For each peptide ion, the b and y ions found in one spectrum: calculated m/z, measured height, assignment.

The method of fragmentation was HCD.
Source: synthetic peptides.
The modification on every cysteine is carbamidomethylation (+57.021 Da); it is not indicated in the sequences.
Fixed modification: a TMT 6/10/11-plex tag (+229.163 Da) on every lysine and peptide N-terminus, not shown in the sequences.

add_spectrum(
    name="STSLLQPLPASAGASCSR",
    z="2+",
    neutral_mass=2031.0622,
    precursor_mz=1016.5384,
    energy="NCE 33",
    mz=[175.119,262.151,317.202,418.250,422.182,482.219,505.282,509.214,580.251,618.366,637.272,708.309,731.450,795.341,859.509,866.378,956.561,963.431,1069.646,1076.515,1173.568,1237.735,1301.627,1414.711,1527.795,1614.827],
    height=[5,3,16,14,2,1,31,3,2,58,8,5,68,7,100,2,4,43,20,5,75,2,14,8,2,2],
    ann=["y1","y2","b1","b2","y3","y10++","b3","y4","y5","b4","y6","y7","b5","y8","b6","y9","b7","y10","b8","y11","y12","b10","y13","y14","y15","y16"]
)

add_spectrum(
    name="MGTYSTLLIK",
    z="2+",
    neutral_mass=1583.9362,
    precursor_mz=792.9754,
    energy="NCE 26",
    mz=[361.211,376.276,418.232,489.360,519.280,602.444,682.343,715.528,769.375,816.576,870.423,903.608,983.507,1066.671,1096.591,1167.719,1209.675,1224.740],
    height=[39,100,10,45,21,34,24,16,14,16,17,27,33,15,43,7,39,27],
    ann=["b1","y1","b2","y2","b3","y3","b4","y4","b5","y5","b6","y6","b7","y7","b8","y8","b9","y9"]
)

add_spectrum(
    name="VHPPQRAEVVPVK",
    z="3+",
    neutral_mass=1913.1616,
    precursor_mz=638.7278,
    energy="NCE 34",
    mz=[282.179,286.702,329.239,376.276,394.734,466.298,472.785,475.344,508.304,563.350,572.397,572.825,622.359,671.465,671.893,676.417,720.420,724.943,769.954,770.534,793.472,899.576,970.613,1144.642,1243.711,1342.779,1351.826,1448.879],
    height=[4,7,76,54,5,72,6,14,2,3,100,25,8,17,8,10,4,66,2,6,22,3,6,5,4,6,3,8],
    ann=["b3++","y3++","b1","y1","b5++","b2","b6++","y2","b7++","b3","y3","b8++","b9++","y4","b10++","y10++","b11++","y11++","b12++","y5","y12++","y6","y7","b8","b9","b10","y10","y11"]
)

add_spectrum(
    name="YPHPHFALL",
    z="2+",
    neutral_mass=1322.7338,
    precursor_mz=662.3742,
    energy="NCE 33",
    mz=[245.186,362.703,393.234,417.735,431.232,490.286,504.766,540.285,596.827,600.350,627.345,697.403,724.398,861.457,931.515],
    height=[5,2,19,16,58,5,54,100,30,5,82,14,2,6,4],
    ann=["y2","b4++","b1","y7++","b5++","b2","b6++","b7++","b8++","y5","b3","y6","b4","b5","y8"]
)

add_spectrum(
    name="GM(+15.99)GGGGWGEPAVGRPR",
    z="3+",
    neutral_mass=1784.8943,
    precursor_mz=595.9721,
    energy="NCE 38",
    mz=[175.119,243.151,272.172,287.192,292.685,328.204,376.730,428.273,434.227,441.251,469.762,485.294,491.249,548.270,562.802,584.363,591.312,605.291,619.823,648.334,655.400,662.313,676.845,752.453,848.392,905.414,938.517,1034.456],
    height=[6,2,11,3,3,2,100,1,1,4,5,8,1,1,2,7,6,3,1,4,7,15,12,28,3,4,3,4],
    ann=["y1","y4++","y2","b1","y5++","y6++","y7++","y3","b2","y8++","y9++","y4","b3","b4","y10++","y5","y11++","b5","y12++","y13++","y6","b6","y14++","y7","b7","b8","y9","b9"]
)

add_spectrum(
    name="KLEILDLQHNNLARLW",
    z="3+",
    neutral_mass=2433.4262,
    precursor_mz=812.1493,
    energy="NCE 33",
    mz=[205.097,294.218,318.181,350.760,415.281,471.823,474.282,512.278,528.365,545.319,585.879,587.428,632.849,642.421,658.404,690.363,706.450,772.446,774.979,803.447,829.555,832.001,886.489,889.022,942.639,945.564,981.083,1023.548,1055.723,1151.607,1170.750,1264.691,1283.834,1379.718,1411.892],
    height=[7,5,2,4,30,24,5,25,16,7,100,5,8,28,7,4,66,12,15,4,6,7,31,7,5,4,5,29,5,12,19,16,6,5,7],
    ann=["y1","b1++","y2","b2++","b3++","b4++","y3","y8++","b5++","y4","b6++","b1","y10++","b7++","y5","y11++","b8++","y6","b9++","y13++","b3","b10++","y7","b11++","b4","b12++","b13++","y8","b5","y9","b6","y10","b7","y11","b8"]
)

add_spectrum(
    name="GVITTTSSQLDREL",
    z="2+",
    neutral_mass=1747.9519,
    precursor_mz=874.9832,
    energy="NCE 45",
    mz=[132.102,261.145,287.192,417.246,532.273,600.392,645.357,701.440,773.415,802.487,860.447,889.519,947.479,976.551,1048.527,1104.610,1149.575],
    height=[5,3,16,100,13,63,5,25,3,9,4,7,5,3,5,3,7],
    ann=["y1","y2","b1","y3","y4","b4","y5","b5","y6","b6","y7","b7","y8","b8","y9","b9","y10"]
)

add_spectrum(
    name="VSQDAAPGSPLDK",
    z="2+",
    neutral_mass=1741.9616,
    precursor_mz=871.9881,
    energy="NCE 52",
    mz=[329.239,376.276,416.271,491.303,544.329,604.387,659.356,701.440,730.393,801.430,845.493],
    height=[52,39,27,9,15,3,100,5,14,4,1],
    ann=["b1","y1","b2","y2","b3","y3","b4","y4","b5","b6","y6"]
)

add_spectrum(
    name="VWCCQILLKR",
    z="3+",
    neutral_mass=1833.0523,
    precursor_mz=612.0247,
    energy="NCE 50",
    mz=[175.119,329.239,379.776,500.347,515.318,580.363,645.461,660.378,675.349,753.418,758.545,835.379,871.629,963.438,999.688,1076.522,1159.718,1319.749,1505.828],
    height=[76,100,2,2,46,2,6,2,36,1,10,14,5,15,3,4,4,5,2],
    ann=["y1","b1","y4++","y6++","b2","y7++","y3","y8++","b3","y9++","y4","b4","y5","b5","y6","b6","y7","y8","y9"]
)